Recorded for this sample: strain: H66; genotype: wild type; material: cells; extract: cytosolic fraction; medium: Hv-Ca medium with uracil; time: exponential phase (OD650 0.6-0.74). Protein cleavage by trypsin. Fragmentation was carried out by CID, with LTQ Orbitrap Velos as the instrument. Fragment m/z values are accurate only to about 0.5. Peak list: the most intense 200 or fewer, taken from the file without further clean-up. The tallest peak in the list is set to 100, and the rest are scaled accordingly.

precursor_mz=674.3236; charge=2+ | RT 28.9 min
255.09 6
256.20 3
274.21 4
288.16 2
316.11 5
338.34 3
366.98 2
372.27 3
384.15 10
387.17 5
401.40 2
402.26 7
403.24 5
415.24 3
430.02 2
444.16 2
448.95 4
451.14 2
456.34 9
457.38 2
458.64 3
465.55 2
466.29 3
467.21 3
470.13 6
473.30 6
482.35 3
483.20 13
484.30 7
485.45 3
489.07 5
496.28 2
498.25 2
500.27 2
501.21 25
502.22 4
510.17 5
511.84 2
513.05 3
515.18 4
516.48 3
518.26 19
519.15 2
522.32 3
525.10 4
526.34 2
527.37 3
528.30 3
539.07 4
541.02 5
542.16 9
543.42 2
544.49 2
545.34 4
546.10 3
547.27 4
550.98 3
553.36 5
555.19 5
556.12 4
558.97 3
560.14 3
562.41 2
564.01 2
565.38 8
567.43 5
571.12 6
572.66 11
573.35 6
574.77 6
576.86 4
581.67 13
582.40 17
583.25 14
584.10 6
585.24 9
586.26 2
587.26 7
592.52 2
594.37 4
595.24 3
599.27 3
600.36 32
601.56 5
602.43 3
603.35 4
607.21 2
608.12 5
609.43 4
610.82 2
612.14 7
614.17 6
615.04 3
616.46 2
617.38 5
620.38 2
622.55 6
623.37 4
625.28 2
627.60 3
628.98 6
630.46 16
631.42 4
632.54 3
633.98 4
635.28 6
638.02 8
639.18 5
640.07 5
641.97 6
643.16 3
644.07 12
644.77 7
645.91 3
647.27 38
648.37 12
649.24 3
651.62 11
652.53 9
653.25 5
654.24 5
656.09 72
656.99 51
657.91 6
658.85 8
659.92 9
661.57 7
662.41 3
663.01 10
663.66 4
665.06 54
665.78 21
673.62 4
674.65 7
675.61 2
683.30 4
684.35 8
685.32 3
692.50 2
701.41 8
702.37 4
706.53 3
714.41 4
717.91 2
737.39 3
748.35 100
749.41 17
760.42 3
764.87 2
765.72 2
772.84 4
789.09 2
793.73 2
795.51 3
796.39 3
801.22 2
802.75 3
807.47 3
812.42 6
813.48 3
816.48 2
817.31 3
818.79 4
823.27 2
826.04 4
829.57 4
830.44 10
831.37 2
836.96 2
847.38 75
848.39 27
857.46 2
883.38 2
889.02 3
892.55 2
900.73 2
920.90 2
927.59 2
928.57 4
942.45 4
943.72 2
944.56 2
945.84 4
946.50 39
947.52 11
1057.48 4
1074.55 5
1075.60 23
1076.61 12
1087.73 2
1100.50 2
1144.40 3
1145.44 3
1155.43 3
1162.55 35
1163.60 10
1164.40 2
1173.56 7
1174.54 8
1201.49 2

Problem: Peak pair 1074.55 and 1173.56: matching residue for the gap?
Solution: It works out to 99.01, which fits valine (V) (residue mass 99.07).

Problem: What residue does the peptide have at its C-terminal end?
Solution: Arginine (R)

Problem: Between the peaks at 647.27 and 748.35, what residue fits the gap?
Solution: The distance between the peaks is 101.08, which fits the residue mass of threonine (T), 101.05.

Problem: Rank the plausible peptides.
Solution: NASEVVTEDEVR (99%)

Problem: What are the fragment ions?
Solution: y2 (274.21) | y4 (518.26) | y5 (647.27) | y6 (748.35) | y7 (847.38) | y8 (946.50) | y9 (1075.60) | y10 (1162.55) | b4 (402.26) | b5 (501.21) | b6 (600.36) | b7 (701.41) | b8 (830.44) | b10 (1074.55) | b11 (1173.56) | b3-H2O (255.09) | b4-H2O (384.15) | b5-H2O (483.20) | b7-H2O (683.30) | b7-NH3 (684.35) | b8-H2O (812.42) | p-H2O++ (665.06) | b5 iso1 (502.22) | y4 iso1 (519.15) | y5 iso1 (648.37) | b7-NH3 iso1 (685.32) | b7 iso1 (702.37) | y6 iso1 (749.41) | b8-H2O iso1 (813.48) | b8 iso1 (831.37) | y7 iso1 (848.39) | y8 iso1 (947.52) | y9 iso1 (1076.61) | y10 iso1 (1163.60)

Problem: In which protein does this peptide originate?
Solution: Tyrosine--tRNA ligase (tyrS, A0A558G8F8), residues 10 to 21.

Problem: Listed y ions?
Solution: y2, y4, y5, y6, y7, y8, y9 and y10.

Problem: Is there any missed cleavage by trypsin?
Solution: No missed cleavages.

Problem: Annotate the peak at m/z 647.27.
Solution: The identity of the m/z 647.27 peak is y5: the last 5 residues (EDEVR), charge 1+.